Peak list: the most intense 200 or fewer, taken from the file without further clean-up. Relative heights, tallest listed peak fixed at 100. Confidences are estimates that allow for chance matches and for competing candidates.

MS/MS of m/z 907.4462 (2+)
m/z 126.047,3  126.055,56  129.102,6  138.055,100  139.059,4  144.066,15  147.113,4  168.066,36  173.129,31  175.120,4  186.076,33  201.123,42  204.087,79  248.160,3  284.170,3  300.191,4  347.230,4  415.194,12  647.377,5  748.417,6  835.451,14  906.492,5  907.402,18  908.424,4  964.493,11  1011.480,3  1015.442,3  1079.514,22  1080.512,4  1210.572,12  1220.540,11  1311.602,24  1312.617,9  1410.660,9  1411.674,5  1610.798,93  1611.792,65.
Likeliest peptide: TVVTMDESTSNVVTK plus O-linked sugar of composition HexNAc1 (+203.079 Da), site not determined
Confidence in the match: 0.90
Competing matches: none
Marked peaks: 129.102 -> y1-H2O | 138.055 -> HexNAc fragment oxonium | 139.059 -> HexNAc fragment oxonium isotope | 144.066 -> HexNAc fragment oxonium | 147.113 -> y1 | 168.066 -> HexNAc-2H2O oxonium | 173.129 -> a2 | 186.076 -> HexNAc-H2O oxonium | 201.123 -> b2 | 204.087 -> HexNAc oxonium | 248.160 -> y2 | 300.191 -> b3 | 347.230 -> y3 | 647.377 -> y6 | 748.417 -> y7 | 835.451 -> y8 | 964.493 -> y9 | 1079.514 -> y10 | 1080.512 -> y10 isotope | 1210.572 -> y11 | 1311.602 -> y12 | 1312.617 -> y12 isotope | 1410.660 -> y13 | 1411.674 -> y13 isotope | 1610.798 -> Y0 | 1611.792 -> Y0 isotope

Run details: Sample source (organism): Mus musculus. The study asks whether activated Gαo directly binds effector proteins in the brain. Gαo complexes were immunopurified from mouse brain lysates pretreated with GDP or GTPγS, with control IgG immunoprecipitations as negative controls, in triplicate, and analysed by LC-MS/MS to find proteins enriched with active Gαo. Experimental condition: material: whole brain lysate immunoprecipitate; treatment: anti-Gαo IP, GTPγS; dose: 100 µM nucleotide; extract: gel plug in-gel tryptic digest. enzyme=trypsin. Recorded on Q Exactive Plus.